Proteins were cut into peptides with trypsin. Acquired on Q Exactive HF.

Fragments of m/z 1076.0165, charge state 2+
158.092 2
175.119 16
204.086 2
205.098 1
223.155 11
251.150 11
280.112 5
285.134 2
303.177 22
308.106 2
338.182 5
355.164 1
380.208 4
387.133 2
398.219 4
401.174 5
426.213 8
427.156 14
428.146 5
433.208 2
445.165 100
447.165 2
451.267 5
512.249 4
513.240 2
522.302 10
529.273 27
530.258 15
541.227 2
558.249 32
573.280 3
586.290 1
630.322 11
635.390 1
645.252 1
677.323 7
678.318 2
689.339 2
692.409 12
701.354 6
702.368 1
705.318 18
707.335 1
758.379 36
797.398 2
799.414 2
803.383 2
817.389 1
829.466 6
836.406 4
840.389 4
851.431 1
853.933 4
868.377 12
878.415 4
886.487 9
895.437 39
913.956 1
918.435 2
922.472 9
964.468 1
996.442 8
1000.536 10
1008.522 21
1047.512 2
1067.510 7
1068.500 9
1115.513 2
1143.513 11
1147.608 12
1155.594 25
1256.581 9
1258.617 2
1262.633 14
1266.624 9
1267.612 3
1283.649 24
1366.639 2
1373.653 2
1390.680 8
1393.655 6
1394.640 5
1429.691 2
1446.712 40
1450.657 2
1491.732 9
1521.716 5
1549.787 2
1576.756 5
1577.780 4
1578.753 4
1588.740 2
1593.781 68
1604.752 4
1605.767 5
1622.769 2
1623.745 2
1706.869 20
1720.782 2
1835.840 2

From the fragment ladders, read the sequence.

Neutral precursor mass: 2150.018 Da, from m/z 1076.0165 at charge 2+.

y ions: C-terminus first, starting mass water plus a proton (19.018):
y1 175.119: +156.101 = R
y2 303.177: +128.058 = Q
y4 529.273: +226.096 = a gap consistent with E + P
y5 630.322: +101.049 = T
y6 701.354: +71.032 = A
y7 758.379: +57.025 = G
y8 895.437: +137.058 = H
y9 1008.522: +113.085 = L/I
y10 1155.594: +147.072 = F
y11 1283.649: +128.055 = Q
y12 1446.712: +163.063 = Y
y13 1593.781: +147.069 = F
y14 1706.869: +113.088 = L/I
Remainder from the last y ion to MH+: 444.16 = a gap that this step does not resolve

b series, reading in from the N-terminus, initial value a proton (1.007):
b2 308.106: +307.099 = a gap consistent with C(+57.02) + F
b3 445.165: +137.059 = H
b4 558.249: +113.084 = L/I
b5 705.318: +147.069 = F
b6 868.377: +163.059 = Y
b7 996.442: +128.065 = Q
b8 1143.513: +147.071 = F
b9 1256.581: +113.068 = L/I
b10 1393.655: +137.074 = H
b11 1450.657: +57.002 = G

Putting the steps together: {307.099}HLFYQFLHGAT{226.096}QR. This is not a full sequence. L = Leu or Ile.

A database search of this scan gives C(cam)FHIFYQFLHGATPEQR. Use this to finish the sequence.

- C(cam)F: calculated 307.099, observed 307.099
- PE: calculated 226.095, observed 226.096
Its calculated mass is 2150.016 Da, and the precursor gives 2150.018.

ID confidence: very high, 99%
Labelled peaks: 158.09: y1-NH3; 175.12: y1; 223.16: int HI-CO; 251.15: int HI; 280.11: a2; 285.13: int FH; 303.18: y2; 308.11: b2; 355.16: int PEQ; 398.22: int FHI; 427.16: b3-H2O; 445.17: b3; 512.25: y4-NH3; 529.27: y4; 530.26: a4; 558.25: b4; 630.32: y5; 677.32: a5; 701.35: y6; 705.32: b5; 758.38: y7; 797.40: y13^2; 840.39: a6; 853.93: y14^2; 868.38: b6; 878.42: y8-NH3; 895.44: y8; 913.96: y15-NH3^2; 922.47: y15^2; 996.44: b7; 1008.52: y9; 1067.51: parent-NH3^2; 1115.51: a8; 1143.51: b8; 1155.59: y10; 1256.58: b9; 1266.62: y11-NH3; 1283.65: y11; 1393.66: b10; 1429.69: y12-NH3; 1446.71: y12; 1450.66: b11; 1521.72: b12; 1576.76: y13-NH3; 1593.78: y13; 1604.75: b13-H2O; 1605.77: b13-H2O+i; 1622.77: b13; 1706.87: y14